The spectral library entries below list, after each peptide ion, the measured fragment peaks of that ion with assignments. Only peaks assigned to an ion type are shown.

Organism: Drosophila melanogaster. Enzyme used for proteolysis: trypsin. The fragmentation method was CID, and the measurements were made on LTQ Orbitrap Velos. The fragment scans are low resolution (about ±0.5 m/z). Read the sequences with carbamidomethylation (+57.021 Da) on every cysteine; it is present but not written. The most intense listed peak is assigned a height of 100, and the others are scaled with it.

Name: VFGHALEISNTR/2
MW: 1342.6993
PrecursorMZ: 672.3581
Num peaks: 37
219.2 3 a2
390.4 4 y3
413.3 19 a4
441.4 11 b4
442.4 3 b4 isotope
477.3 23 y4
478.4 5 y4 isotope
484.3 8 a5
512.3 28 b5
513.4 5 b5 isotope
520.9 40 y9^2+
549.4 42 y10^2+
572.3 3 y5-18
590.4 35 y5
591.4 8 y5 isotope
597.4 4 a6
607.3 3 b6-18
623.1 34 y11^2+
625.4 18 b6
626.4 5 b6 isotope
701.3 3 y6-18
719.4 64 y6
720.4 14 y6 isotope
754.4 18 b7
755.5 4 b7 isotope
815.5 2 y7-17
832.5 92 y7
833.5 32 y7 isotope
867.5 12 b8
868.5 4 b8 isotope
886.4 3 y8-17
903.5 100 y8
904.5 32 y8 isotope
954.6 3 b9
1068.5 3 b10
1097.6 19 y10
1098.6 8 y10 isotope
Conf.: 99%